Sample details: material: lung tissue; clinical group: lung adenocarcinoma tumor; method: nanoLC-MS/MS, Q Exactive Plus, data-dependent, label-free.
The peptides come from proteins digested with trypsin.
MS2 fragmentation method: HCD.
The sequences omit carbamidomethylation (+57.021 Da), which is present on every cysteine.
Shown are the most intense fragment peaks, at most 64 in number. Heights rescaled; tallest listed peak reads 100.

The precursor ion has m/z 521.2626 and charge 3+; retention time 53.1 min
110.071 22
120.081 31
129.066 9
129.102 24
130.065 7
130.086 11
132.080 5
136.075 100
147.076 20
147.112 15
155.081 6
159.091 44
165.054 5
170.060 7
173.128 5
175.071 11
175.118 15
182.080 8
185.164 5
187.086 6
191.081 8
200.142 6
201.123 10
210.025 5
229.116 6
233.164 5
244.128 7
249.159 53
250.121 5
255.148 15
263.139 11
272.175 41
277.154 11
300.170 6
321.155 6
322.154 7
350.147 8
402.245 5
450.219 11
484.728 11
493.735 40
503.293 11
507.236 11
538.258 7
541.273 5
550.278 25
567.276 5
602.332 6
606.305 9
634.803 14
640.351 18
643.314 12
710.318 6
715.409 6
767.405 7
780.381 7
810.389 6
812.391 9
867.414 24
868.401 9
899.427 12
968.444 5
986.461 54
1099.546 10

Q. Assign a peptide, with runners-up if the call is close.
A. LYWISSGN[Deamidated]HTINR 99%

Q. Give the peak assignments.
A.
m/z 175.118: y1 +R
m/z 402.245: y3 +IN
m/z 503.293: y4 +T
m/z 640.351: y5 +H
m/z 812.391: y7 +GN[Deamidated]
m/z 899.427: y8 +S
m/z 450.219: y8^2
m/z 986.461: y9 +S
m/z 493.735: y9^2
m/z 1099.546: y10 +I
m/z 550.278: y10^2
m/z 643.314: y11^2 +W
m/z 277.154: b2 +LY
m/z 968.444: y9-H2O
m/z 484.728: y9-H2O^2
m/z 541.273: y10-H2O^2
m/z 634.803: y11-NH3^2
m/z 249.159: a2
m/z 147.076: internal SS-CO
m/z 173.128: internal IS-CO
m/z 175.071: internal SS
m/z 201.123: internal IS
m/z 272.175: internal WI-CO
m/z 300.170: internal WI
m/z 322.154: internal YW-CO
m/z 350.147: internal YW
m/z 110.071: immonium H
m/z 136.075: immonium Y
m/z 159.091: immonium W

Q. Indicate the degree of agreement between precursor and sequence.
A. Calculated m/z: 521.2634; error: -1.6 ppm.

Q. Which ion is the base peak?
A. The ion at m/z 136.075 is immonium Y, corresponding to the immonium ion of tyrosine.

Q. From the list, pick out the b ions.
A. b2.

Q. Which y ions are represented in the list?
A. y1, y3, y4, y5, y7, y8, y9, y10 and y11.